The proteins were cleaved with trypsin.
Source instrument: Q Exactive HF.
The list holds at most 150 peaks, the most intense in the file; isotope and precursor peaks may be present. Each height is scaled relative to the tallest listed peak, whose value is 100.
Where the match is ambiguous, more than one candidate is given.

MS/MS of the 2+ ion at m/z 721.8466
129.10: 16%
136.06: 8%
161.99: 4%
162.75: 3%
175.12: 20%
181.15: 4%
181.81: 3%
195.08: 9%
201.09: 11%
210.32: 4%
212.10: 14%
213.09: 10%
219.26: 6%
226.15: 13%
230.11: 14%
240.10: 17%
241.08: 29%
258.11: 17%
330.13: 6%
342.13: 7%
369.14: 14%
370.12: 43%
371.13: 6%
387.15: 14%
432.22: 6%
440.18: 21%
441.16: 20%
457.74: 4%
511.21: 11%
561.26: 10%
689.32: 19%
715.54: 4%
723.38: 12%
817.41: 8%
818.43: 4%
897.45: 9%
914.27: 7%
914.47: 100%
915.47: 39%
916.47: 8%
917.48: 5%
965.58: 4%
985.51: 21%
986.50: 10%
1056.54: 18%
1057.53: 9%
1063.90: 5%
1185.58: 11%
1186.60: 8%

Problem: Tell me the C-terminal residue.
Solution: Arginine [R].

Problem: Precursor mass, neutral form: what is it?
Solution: The value is 1441.679 Da, the product of (m/z − 1.00728) and 2.

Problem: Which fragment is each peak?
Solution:
  175.12 y1
  201.09 int(EA)
  226.15 int(PK)
  230.11 a2
  240.10 b2-H2O
  241.08 b2-NH3
  258.11 b2
  369.14 b3-H2O
  370.12 b3-NH3
  371.13 b3-NH3 isotope
  387.15 b3
  432.22 y3
  440.18 b4-H2O
  441.16 b4-NH3
  457.74 y7++
  511.21 b5-H2O
  561.26 y4
  689.32 y5
  817.41 y6
  897.45 y7-NH3
  914.47 y7
  915.47 y7 isotope
  916.47 y7 2nd isotope
  985.51 y8
  986.50 y8 isotope
  1056.54 y9
  1057.53 y9 isotope
  1185.58 y10

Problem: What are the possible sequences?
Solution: QEEAAPKQEQER, 0.99

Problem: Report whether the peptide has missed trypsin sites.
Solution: The sequence shows 1: after K7.

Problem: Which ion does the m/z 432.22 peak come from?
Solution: m/z 432.22 = y3; the last 3 residues (QER), charge 1+.

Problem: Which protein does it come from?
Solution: Uncharacterized protein (ALT_7902, A0AAN4TDK9, Aspergillus lentulus), residues 230 to 241; number of other genes with the same peptide: 2.

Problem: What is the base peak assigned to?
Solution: The m/z 914.47 peak is y7, meaning the last 7 residues (PKQEQER), charge 1+.